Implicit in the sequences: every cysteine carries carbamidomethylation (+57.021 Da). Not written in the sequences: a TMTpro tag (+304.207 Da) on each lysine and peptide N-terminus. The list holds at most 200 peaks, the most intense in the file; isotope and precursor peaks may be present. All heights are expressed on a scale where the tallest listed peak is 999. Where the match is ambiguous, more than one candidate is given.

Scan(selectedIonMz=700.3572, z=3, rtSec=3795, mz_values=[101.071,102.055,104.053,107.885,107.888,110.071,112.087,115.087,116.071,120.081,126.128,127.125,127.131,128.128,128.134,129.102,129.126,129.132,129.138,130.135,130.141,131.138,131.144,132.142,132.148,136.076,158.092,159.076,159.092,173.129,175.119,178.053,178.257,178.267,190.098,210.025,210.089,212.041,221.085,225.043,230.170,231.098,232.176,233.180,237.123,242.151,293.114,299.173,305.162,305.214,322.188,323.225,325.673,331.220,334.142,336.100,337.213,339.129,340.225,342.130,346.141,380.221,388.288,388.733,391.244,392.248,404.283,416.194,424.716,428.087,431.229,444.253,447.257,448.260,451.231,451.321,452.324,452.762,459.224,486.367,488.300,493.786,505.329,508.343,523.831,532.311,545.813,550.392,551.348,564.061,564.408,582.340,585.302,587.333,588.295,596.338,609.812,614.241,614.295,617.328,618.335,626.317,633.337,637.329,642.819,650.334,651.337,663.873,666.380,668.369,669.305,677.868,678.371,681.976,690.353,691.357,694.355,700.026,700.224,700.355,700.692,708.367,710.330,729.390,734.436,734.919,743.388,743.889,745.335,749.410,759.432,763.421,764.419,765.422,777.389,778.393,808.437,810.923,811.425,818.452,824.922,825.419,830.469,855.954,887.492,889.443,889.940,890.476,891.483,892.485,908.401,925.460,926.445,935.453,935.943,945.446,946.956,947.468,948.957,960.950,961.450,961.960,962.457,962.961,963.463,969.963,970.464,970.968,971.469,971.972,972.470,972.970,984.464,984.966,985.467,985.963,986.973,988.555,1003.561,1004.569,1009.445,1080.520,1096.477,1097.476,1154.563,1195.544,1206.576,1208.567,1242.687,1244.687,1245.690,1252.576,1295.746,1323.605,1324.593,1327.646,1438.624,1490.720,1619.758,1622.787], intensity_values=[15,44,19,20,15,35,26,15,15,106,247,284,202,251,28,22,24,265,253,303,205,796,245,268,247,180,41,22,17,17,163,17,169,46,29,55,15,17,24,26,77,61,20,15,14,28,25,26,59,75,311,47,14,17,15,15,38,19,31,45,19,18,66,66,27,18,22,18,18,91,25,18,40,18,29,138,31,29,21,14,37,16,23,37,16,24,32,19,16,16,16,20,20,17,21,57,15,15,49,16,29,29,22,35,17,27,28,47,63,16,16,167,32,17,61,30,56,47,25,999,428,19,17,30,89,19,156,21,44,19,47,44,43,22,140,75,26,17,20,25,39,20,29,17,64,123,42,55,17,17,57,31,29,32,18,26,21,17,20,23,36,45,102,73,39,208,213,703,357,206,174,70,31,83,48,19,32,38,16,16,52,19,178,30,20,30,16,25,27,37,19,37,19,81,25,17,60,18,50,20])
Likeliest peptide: SLRDAGVSTYMYEFR (confidence 99%)
PTMs: only the fixed ones; Chemical formula: C87[13C]7H144N22[15N]2O28S; Calculated monoisotopic mass: 2098.0478 Da; Matched intensity: 56%; Measured neutral mass: 2098.050 Da; Residues whose order the peaks leave open: S1-L2
Annotation:
| m/z | ion |
|---|---|
| 700.355 | prec^3 |
| 131.138 | tag reporter |
| 700.692 | prec^3 isotope |
| 322.188 | y_2 |
| 130.135 | tag reporter |
| 127.125 | tag reporter |
| 132.142 | tag reporter |
| 129.132 | tag reporter |
| 129.138 | tag reporter |
| 128.128 | tag reporter |
| 126.128 | tag reporter |
| 132.148 | tag reporter |
| 131.144 | tag reporter |
| 130.141 | tag reporter |
| 127.131 | tag reporter |
| 136.076 | immonium Y |
| 1096.477 | y_8 |
| 677.868 | b_10^2 |
| 175.119 | y_1 |
| 743.388 | b_11^2 |
| 889.443 | b_13^2 |
| 120.081 | immonium F |
| 1323.605 | y_11 |
| 305.214 | tag ion |
| 388.733 | b_4^2 |
| 887.492 | b_6-NH3 |
| 1438.624 | y_12 |
| 305.162 | y_2-NH3 |
| 596.338 | b_9^2 |
| 908.401 | y_6 |
| 694.355 | prec-H2O^3 |
| 1009.445 | y_7 |
| 614.295 | y_4 |
| 759.432 | b_4-NH3 |
| 745.335 | y_5 |
| 102.055 | immonium E |
| 889.940 | b_13^2 isotope |
| 158.092 | y_1-NH3 |
| 824.922 | b_12^2 |
| 1252.576 | y_10 |
| 678.371 | b_10^2 isotope |
| 545.813 | b_8^2 |
| 1097.476 | y_8 isotope |
| 1195.544 | y_9 |
| 830.469 | b_5-NH3 |
| 451.231 | y_3 |
| 452.762 | b_6^2 |
| 128.134 | tag reporter |
| 112.087 | immonium R-NH3 |
| 129.126 | tag reporter |
| 505.329 | b_2 |
| 743.889 | b_11^2 isotope |
| 825.419 | b_12^2 isotope |
| 104.053 | immonium M |
| 444.253 | b_6-NH3^2 |
| 380.221 | b_4-NH3^2 |
| 587.333 | b_9-H2O^2 |
| 331.220 | b_3^2 |
| 493.786 | b_7-NH3^2 |

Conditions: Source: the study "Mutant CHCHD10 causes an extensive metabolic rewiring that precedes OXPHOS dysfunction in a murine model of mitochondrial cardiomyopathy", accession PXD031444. Taxon: Mus musculus. Sample details: material: heart. The digestion used trypsin. Instrument and fragmentation method: Orbitrap Fusion Lumos, HCD.